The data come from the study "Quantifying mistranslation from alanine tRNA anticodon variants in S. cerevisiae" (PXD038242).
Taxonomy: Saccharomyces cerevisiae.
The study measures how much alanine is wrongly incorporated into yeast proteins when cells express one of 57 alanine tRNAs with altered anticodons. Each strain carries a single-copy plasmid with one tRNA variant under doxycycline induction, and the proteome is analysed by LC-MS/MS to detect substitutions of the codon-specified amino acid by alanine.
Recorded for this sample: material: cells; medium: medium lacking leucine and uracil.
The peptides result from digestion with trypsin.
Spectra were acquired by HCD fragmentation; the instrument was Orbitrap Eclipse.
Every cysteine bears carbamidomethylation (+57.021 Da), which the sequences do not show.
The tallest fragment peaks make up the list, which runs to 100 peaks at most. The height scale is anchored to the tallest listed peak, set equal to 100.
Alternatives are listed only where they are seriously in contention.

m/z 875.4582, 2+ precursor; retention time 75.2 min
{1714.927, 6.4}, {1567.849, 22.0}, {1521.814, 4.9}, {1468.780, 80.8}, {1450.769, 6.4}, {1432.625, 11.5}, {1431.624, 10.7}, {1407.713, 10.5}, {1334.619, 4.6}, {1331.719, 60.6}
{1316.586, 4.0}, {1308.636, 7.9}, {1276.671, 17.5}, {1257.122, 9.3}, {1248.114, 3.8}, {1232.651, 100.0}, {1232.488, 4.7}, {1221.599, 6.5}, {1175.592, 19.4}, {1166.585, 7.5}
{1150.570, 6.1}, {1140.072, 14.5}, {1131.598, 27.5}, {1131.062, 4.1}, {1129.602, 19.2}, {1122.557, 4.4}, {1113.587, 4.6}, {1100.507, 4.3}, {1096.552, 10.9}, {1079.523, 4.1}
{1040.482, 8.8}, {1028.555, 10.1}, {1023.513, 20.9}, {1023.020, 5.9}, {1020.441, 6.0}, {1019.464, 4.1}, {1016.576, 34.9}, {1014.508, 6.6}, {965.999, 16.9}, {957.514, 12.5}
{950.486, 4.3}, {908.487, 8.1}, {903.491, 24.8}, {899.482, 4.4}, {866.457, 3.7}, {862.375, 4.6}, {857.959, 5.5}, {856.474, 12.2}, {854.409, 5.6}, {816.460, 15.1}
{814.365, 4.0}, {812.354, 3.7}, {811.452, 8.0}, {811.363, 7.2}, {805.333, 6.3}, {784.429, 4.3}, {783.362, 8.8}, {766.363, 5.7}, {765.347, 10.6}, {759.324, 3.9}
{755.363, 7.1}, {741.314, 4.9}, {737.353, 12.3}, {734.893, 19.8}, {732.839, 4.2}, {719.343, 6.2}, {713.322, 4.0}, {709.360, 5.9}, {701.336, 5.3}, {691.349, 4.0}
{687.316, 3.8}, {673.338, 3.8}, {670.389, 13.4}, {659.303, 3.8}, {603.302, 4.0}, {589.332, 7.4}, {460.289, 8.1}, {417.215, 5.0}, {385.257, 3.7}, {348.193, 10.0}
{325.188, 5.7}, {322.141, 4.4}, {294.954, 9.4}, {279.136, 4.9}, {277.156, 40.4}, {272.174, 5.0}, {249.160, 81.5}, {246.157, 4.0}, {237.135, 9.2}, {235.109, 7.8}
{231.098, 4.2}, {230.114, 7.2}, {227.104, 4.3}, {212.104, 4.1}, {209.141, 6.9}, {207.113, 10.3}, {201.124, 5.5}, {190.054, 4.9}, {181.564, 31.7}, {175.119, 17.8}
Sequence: QTLMFTATWPK(+42.01)EVR, probability 0.90
PTMs: acetylation on K11
Chemical formula: C80H124N20O22S
Theoretical neutral mass: 1748.8920 Da
Error: +5.6 ppm
From protein: ATP-dependent RNA helicase DBP3 (DBP3, P20447)
Organism: Saccharomyces cerevisiae
Residues the ladder does not order: Q1-T2, P10-V13
What each peak is: y9 1129.602 | y1 175.119 | y10 1276.671 | y5 670.389 | y7 957.514 | y6 856.474 | y11 1407.713 | y8 1028.555 | b2 230.114 | b3-H2O 325.188 | b2-H2O 212.104 | b5-H2O 603.302 | prec-H2O++ 866.457